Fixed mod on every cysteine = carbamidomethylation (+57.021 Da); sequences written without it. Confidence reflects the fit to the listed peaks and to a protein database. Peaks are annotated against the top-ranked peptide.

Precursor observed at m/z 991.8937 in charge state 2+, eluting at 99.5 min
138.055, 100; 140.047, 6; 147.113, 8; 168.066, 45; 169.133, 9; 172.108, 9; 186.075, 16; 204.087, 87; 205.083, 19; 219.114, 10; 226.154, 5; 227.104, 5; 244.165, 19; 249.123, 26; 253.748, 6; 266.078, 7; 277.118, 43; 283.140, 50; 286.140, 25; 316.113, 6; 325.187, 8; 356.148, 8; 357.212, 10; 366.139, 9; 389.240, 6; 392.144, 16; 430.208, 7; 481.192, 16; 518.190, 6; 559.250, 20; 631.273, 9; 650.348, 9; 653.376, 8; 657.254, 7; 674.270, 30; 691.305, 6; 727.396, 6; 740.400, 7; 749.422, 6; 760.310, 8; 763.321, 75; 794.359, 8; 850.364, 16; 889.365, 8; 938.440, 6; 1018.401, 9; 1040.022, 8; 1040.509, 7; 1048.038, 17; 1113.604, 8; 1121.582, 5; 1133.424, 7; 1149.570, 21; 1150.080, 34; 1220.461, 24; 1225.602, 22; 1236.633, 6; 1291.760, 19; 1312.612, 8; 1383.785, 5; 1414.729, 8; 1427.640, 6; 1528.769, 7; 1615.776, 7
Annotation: y2 +DA (205.083); y4 +FE (481.192); y7 +PGQ (763.321); y8 +S (850.364); b3 +IGD (286.140); b6 +VDM (631.273); b7 +E (760.310); b8 +E (889.365); b9 +E (1018.401); b10 +D (1133.424); b11 +S (1220.461); y3-H2O (316.113); int PGQ (283.140); int FED (392.144); int PGQF (430.208); int PGQFE (559.250)
Putative peptide: IGDVDMEEEDSPGQFEDA (confident, 99%)
Calculated mass: 1981.7735 Da
Error: -0.3 ppm
Share of listed intensity explained: 30%
Backbone bonds with an ion: 9 of 17
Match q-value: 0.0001
Source protein: Methylosome subunit pICln (NEMVEDRAFT_v1g240068, A7RR20)
Residues: 182-199
Species: Nematostella vectensis
Neutral mass: 1981.773 Da

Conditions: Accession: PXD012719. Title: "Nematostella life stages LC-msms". The material is from Nematostella vectensis. Proteolysis was carried out with trypsin. MS/MS on Q Exactive, fragmentation by HCD.